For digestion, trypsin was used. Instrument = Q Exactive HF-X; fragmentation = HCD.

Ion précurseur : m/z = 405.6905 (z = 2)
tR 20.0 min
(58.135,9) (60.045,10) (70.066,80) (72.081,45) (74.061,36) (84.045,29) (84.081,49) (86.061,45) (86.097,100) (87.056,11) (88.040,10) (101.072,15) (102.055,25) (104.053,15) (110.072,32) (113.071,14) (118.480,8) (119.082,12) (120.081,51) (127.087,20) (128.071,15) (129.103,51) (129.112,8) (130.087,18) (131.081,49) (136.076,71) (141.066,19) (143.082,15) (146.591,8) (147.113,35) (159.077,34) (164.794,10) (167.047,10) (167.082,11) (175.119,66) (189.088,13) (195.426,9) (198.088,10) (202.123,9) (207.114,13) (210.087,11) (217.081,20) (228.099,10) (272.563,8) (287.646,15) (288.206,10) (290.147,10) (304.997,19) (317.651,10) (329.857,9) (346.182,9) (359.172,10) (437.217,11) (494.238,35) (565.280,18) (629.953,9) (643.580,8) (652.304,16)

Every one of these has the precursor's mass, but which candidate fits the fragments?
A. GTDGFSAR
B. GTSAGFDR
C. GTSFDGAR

B, that is, GTSAGFDR. Per candidate, the matched b and y ions number 3 for A, 7 for B and 4 for C.

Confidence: 99%
Identified fragments: 60.045 = S immonium, 74.061 = T immonium, 88.040 = D immonium, 120.081 = F immonium, 131.081 = a2, 141.066 = b2-H2O, 159.077 = b2, 175.119 = y1, 228.099 = b3-H2O, 290.147 = y2, 317.651 = y6-H2O 2+, 437.217 = y3, 494.238 = y4, 565.280 = y5, 652.304 = y6